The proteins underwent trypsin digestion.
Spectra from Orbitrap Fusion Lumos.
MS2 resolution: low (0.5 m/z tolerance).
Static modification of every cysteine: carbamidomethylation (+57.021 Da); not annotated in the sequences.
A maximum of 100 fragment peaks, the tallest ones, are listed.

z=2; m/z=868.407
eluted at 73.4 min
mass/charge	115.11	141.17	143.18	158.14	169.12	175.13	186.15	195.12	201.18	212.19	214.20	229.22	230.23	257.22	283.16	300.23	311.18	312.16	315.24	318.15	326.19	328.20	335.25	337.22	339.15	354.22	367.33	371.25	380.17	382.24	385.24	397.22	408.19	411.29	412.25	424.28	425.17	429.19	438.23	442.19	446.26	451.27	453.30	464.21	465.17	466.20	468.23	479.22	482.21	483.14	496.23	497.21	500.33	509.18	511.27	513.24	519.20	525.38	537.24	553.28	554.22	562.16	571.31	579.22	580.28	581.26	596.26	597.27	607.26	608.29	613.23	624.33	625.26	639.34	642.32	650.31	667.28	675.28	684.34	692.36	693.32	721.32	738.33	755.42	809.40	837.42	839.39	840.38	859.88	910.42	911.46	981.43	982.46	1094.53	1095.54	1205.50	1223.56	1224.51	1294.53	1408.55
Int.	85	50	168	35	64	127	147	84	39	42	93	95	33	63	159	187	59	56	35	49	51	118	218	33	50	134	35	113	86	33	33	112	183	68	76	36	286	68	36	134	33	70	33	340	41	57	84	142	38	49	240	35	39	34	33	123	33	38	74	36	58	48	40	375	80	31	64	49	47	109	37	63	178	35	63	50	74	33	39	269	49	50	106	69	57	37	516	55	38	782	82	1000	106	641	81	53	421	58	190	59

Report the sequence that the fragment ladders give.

The precursor's neutral mass is 1734.799 Da, given m/z 868.407 and charge 2+.

y series, read from the C-terminus, beginning at water plus a proton (19.018):
y1 175.13: +156.11 = R
y2 335.25: +160.12 = C(+57.02)
y3 464.21: +128.96 = E
y4 579.22: +115.01 = D
y5 692.36: +113.14 = L/I
y6 839.39: +147.03 = F
y7 910.42: +71.03 = A
y8 981.43: +71.01 = A
y9 1094.53: +113.10 = L/I
y10 1223.56: +129.03 = E
y11 1294.53: +70.97 = A
The last y ion falls 441.28 short of MH+, which corresponds to a gap of unknown composition

b ladder, starting at 1.007 for a proton, read from the N-terminus:
b2 143.18: +142.17 = a gap consistent with A + A
b3 214.20: +71.02 = A
b4 328.20: +114.00 = N
b5 442.19: +113.99 = N
b6 513.24: +71.05 = A
b7 642.32: +129.08 = E
b8 755.42: +113.10 = L/I

Combined: (142.17 Da)ANNAELAAFLDECR. These steps give only the mass of each gap. L is written for L/I.

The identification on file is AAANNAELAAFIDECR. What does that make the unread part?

142.17 Da is AA, whose residues add up to 142.074.
Total: 1734.800 Da calculated, 1734.799 Da from the precursor.

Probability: 99%
Fragment matches: a2 at 115.11, b2 at 143.18, y1-NH3 at 158.14, y1 at 175.13, a3 at 186.15, b3 at 214.20, a4 at 300.23, b4-NH3 at 311.18, y2-NH3 at 318.15, b4 at 328.20, y2 at 335.25, b5-H2O at 424.28, b5-NH3 at 425.17, b5 at 442.19, y3-H2O at 446.26, y3 at 464.21, y3 isotope at 465.17, b6-NH3 at 496.23, b6-NH3 isotope at 497.21, b6 at 513.24, y4-NH3 at 562.16, y4 at 579.22, y4 isotope at 580.28, b7-H2O at 624.33, b7-NH3 at 625.26, b7 at 642.32, y5-NH3 at 675.28, y5 at 692.36, y5 isotope at 693.32, b8-NH3 at 738.33, b8 at 755.42, b9-NH3 at 809.40, y6 at 839.39, y6 isotope at 840.38, y7 at 910.42, y7 isotope at 911.46, y8 at 981.43, y8 isotope at 982.46, y9 at 1094.53, y9 isotope at 1095.54, y10-H2O at 1205.50, y10 at 1223.56, y10 isotope at 1224.51, y11 at 1294.53